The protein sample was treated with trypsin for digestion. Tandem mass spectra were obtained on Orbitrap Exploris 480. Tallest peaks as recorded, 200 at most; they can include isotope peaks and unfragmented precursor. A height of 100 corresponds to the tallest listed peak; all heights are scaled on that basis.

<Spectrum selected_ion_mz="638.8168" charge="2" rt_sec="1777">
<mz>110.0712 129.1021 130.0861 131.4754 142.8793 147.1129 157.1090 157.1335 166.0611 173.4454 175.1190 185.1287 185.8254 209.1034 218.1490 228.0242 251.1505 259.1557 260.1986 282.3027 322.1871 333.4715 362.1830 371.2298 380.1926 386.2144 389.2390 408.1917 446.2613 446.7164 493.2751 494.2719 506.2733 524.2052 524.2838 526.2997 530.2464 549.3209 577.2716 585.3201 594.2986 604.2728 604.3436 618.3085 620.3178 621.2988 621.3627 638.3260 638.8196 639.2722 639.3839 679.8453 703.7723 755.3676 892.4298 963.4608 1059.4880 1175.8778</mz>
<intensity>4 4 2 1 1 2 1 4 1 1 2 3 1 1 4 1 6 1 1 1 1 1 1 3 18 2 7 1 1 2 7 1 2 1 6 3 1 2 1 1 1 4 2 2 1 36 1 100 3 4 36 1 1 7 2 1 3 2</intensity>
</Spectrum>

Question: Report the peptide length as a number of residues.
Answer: 12 amino acid residues.

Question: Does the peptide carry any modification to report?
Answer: No.

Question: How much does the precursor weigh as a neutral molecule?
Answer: The m/z less the proton mass (1.00728), all multiplied by 2, is 1275.619 Da.

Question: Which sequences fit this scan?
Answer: AIEAHHGDVEAK
Assignment confidence: very high, 99%

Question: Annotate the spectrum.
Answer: 755.3676 y7; 218.1490 y2; 157.1335 a2; 110.0712 immonium H; 129.1021 y1-H2O; 1059.4880 b10; 638.8196 precursor²⁺; 185.1287 b2; 147.1129 y1; 892.4298 y8; 130.0861 y1-NH3; 618.3085 y6; 446.7164 y8²⁺; 963.4608 y9; 594.2986 y11-H2O²⁺; 530.2464 b10²⁺; 446.2613 y4

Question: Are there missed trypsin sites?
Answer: No missed cleavages.

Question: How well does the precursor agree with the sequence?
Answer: The error is -1.3 ppm relative to the theoretical m/z of 638.8177.

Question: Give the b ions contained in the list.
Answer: b2 and b10.

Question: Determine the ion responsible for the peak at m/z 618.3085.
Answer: m/z: 618.3085 | Ion: y6 | Description: the last 6 residues (GDVEAK), charge 1+